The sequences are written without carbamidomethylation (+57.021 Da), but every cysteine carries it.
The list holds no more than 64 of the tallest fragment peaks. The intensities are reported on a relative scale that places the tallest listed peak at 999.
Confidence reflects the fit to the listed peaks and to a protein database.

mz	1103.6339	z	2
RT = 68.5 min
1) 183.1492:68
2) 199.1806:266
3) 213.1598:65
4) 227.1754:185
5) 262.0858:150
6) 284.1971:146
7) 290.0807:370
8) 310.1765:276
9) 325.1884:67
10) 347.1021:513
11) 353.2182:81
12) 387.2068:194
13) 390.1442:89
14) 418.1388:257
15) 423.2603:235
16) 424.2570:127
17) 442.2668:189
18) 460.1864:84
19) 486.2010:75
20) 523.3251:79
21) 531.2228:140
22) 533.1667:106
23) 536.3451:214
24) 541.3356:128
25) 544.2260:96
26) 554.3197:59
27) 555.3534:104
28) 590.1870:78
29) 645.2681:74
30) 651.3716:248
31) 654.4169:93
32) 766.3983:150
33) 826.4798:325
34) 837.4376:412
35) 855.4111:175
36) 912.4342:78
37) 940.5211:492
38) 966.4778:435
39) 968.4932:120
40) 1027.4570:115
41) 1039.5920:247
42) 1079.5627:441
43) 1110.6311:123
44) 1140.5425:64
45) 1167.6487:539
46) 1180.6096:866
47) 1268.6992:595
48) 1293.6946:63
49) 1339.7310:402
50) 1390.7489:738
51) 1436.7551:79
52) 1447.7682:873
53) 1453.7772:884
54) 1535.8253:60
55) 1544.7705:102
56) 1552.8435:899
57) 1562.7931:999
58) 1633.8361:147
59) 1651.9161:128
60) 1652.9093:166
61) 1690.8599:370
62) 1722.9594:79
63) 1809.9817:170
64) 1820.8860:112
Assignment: IVALSAVVNATGAVNPVQEVVR - 99%
Modified residues: none | Molecular formula: C97H168N28O30 | Theoretical neutral mass: 2205.2481 Da | Intensity explained: 35% | Bonds covered: 14 of 21 | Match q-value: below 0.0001 | Observed mass: 2205.253 Da | Stretches of unproven order: I1-V2, P16-R22
Peak assignments: y7 (826.4798); y8 (940.5211); y9 (1039.5920); y10 (1110.6311); y11 (1167.6487); y12 (1268.6992); y13 (1339.7310); y14 (1453.7772); y15 (1552.8435); y16 (1651.9161); y17 (1722.9594); y18 (1809.9817); b2 (213.1598); b3 (284.1971); b6 (555.3534); b7 (654.4169); y14-NH3 (1436.7551); y15-NH3 (1535.8253); internal PVQ (325.1884); y16 isotope (1652.9093)

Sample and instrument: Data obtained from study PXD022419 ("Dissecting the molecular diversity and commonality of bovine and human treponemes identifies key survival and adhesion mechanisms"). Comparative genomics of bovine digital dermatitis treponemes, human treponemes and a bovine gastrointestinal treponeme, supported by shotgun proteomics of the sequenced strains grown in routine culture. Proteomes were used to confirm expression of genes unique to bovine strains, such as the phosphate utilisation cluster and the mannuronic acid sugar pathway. Peptides were generated by digestion with trypsin. Acquisition instrument: Q Exactive.